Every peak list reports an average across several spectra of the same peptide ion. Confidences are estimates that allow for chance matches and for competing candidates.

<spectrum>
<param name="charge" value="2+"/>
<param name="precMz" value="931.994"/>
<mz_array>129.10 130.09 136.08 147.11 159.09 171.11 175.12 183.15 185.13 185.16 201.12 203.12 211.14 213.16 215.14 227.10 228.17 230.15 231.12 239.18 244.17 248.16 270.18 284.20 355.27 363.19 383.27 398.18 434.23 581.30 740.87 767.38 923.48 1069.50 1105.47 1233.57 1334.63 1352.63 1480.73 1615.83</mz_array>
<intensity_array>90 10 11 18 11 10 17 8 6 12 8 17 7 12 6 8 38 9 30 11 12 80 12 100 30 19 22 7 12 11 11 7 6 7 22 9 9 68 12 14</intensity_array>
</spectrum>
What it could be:
1. LGIVKPWNSTWFAN[+0.9840]TK (prob. 0.99)
Modified residues: deamidation on N14 | Chemical formula: C89H131N21O23 | Explained intensity: 79% | Cleavages seen: 11 of 15 | Protein: Small ribosomal subunit protein uS3 (rpsC, P0A7V3) | Position in protein: 12-27 | Organism: Escherichia coli | Order not fixed by the main ion series: L1-G2, P6-W7, N8-T10
Peak assignments: 129.10 -> y1-H2O, 130.09 -> y1-NH3, 147.11 -> y1, 159.09 -> W immonium, 171.11 -> b2, 185.16 -> int(IV-CO), 213.16 -> int(IV), 228.17 -> int(VK), 230.15 -> y2-H2O, 248.16 -> y2, 270.18 -> int(GIV), 284.20 -> b3, 355.27 -> a4, 363.19 -> y3, 383.27 -> b4, 398.18 -> int(PWN), 434.23 -> y4, 581.30 -> y5, 740.87 -> y12++, 767.38 -> y6, 923.48 -> precursor-NH3++, 1069.50 -> y9, 1334.63 -> y11-H2O, 1352.63 -> y11, 1480.73 -> y12, 1615.83 -> b14

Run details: Sample from Escherichia coli. Acquired with HCD fragmentation.